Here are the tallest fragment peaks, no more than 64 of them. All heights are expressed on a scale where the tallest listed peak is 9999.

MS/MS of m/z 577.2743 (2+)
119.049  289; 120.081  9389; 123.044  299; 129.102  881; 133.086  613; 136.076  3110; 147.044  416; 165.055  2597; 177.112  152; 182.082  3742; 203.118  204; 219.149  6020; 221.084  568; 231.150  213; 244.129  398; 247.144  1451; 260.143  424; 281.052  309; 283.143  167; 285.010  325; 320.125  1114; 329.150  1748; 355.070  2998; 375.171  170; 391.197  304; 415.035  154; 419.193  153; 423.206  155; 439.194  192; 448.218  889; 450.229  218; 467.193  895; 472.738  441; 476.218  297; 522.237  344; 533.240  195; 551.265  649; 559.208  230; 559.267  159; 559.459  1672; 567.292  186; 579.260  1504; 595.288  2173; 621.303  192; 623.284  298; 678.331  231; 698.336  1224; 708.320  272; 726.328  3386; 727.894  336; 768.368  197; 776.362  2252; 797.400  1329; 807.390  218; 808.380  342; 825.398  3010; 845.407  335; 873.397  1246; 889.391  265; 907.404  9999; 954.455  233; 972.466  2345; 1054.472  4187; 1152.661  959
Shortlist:
1. VFMKDGFFY (0.99)
Modifications: none
Elemental formula: C58H76N10O13S
Theoretical neutral mass: 1152.5314 Da
Precursor error: +2.3 ppm
Share of listed intensity explained: 67%
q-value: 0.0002
Neutral mass: 1152.534 Da
Residues the ladder does not order: K4-D5
Fragment matches:
119.049  289 (?); 120.081  9389 (Imm-F); 123.044  299 (?); 129.102  881 (?); 133.086  613 (?); 136.076  3110 (Imm-Y); 147.044  416 (?); 165.055  2597 (?); 177.112  152 (?); 182.082  3742 (y1); 203.118  204 (?); 219.149  6020 (a2); 221.084  568 (?); 231.150  213 (?); 244.129  398 (int KD); 247.144  1451 (b2); 260.143  424 (int MK); 281.052  309 (?); 283.143  167 (?); 285.010  325 (?); 320.125  1114 (int DGF); 329.150  1748 (y2); 355.070  2998 (?); 375.171  170 (int MKD); 391.197  304 (?); 415.035  154 (?); 419.193  153 (?); 423.206  155 (?); 439.194  192 (?); 448.218  889 (int KDGF); 450.229  218 (?); 467.193  895 (int DGFF); 472.738  441 (?); 476.218  297 (y3); 522.237  344 (int FMKD); 533.240  195 (y4); 551.265  649 (?); 559.208  230 (?); 559.267  159 (?); 559.459  1672 (?); 567.292  186 (?); 579.260  1504 (?); 595.288  2173 (?); 621.303  192 (b5); 623.284  298 (?); 678.331  231 (b6); 698.336  1224 (?); 708.320  272 (?); 726.328  3386 (?); 727.894  336 (?); 768.368  197 (?); 776.362  2252 (y6); 797.400  1329 (a7); 807.390  218 (b7-H2O); 808.380  342 (?); 825.398  3010 (b7); 845.407  335 (?); 873.397  1246 (?); 889.391  265 (y7-H2O); 907.404  9999 (y7); 954.455  233 (b8-H2O); 972.466  2345 (b8); 1054.472  4187 (y8); 1152.661  959 (?)

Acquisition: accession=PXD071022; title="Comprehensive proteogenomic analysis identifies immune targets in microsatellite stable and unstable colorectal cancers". This one is from Homo sapiens. Sample conditions: material: primary tumor tissue (colon); clinical group: colorectal adenocarcinoma; extract: HLA class I peptides (W6/32 immunoprecipitation). Proteolytic digestion was not part of the sample preparation. Source instrument: Orbitrap Ascend.